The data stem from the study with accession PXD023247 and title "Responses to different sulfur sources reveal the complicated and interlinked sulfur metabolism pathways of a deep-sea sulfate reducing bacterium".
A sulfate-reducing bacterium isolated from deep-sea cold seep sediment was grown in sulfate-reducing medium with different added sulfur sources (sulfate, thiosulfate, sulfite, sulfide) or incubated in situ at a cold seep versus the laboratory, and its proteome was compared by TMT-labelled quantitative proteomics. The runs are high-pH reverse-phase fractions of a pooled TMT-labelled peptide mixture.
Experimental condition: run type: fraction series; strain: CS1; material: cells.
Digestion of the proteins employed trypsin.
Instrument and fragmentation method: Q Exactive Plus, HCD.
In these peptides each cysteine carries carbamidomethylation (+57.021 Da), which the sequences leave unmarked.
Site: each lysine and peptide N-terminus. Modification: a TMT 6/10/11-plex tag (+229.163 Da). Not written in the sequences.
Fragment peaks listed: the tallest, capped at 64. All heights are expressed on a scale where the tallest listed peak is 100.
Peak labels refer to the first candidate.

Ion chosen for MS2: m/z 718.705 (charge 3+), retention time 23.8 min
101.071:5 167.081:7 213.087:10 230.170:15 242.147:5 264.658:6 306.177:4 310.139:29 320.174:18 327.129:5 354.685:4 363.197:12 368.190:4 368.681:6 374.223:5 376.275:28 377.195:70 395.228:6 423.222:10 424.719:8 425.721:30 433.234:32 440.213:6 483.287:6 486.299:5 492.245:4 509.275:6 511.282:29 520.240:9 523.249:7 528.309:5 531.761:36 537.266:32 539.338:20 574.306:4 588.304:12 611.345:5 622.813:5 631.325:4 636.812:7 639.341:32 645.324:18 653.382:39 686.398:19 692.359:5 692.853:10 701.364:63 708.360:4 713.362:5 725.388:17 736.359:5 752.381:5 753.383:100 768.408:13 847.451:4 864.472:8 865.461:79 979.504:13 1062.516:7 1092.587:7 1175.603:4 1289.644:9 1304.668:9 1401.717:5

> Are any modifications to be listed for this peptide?
Yes. Mods: deamidation on N12.

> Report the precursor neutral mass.
Taking the proton mass 1.00728 off the m/z and then multiplying by 3 gives 2153.093 Da.

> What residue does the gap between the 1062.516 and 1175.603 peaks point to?
With a residue mass of 113.084, leucine or isoleucine (L/I) matches the gap of 113.087.

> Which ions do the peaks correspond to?
101.071: Imm-Q, 213.087: internal PD, 230.170: cleaved tag, 310.139: internal PPD, 320.174: b4^2, 327.129: internal NPN[+0.9840], 368.190: b5-H2O^2, 368.681: b5-NH3^2, 374.223: b2, 376.275: y1, 377.195: b5^2, 423.222: internal PPDL, 424.719: y5-NH3^2, 425.721: b6^2, 433.234: y5^2, 440.213: internal PDLN, 483.287: a3, 511.282: b3, 523.249: b8-NH3^2, 531.761: b8^2, 537.266: internal PPDLN, 539.338: y2, 588.304: b9^2, 611.345: a4, 636.812: b10-NH3^2, 639.341: b4, 645.324: b10^2, 653.382: y3, 692.359: y10-H2O^2, 692.853: y10-NH3^2, 701.364: y10^2, 725.388: a5, 736.359: b5-NH3, 753.383: b5, 768.408: y4, 865.461: y5, 979.504: y6, 1062.516: b8, 1092.587: y7, 1175.603: b9, 1289.644: b10, 1304.668: y9, 1401.717: y10

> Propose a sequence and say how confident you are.
GSHQNPPDLNPN[+0.9840]NYK [0.98]

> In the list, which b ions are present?
b2, b3, b4, b5, b6, b8, b9 and b10.

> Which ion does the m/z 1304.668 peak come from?
m/z: 1304.668 | Ion: y9 | Description: the last 9 residues (PDLNPNNYK), charge 1+

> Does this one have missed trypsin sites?
Missed sites: 0.

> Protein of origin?
Formate dehydrogenase (DQK91_15335, A0A6P1ZEJ8), residues 37 to 51 (shared; other genes: 2).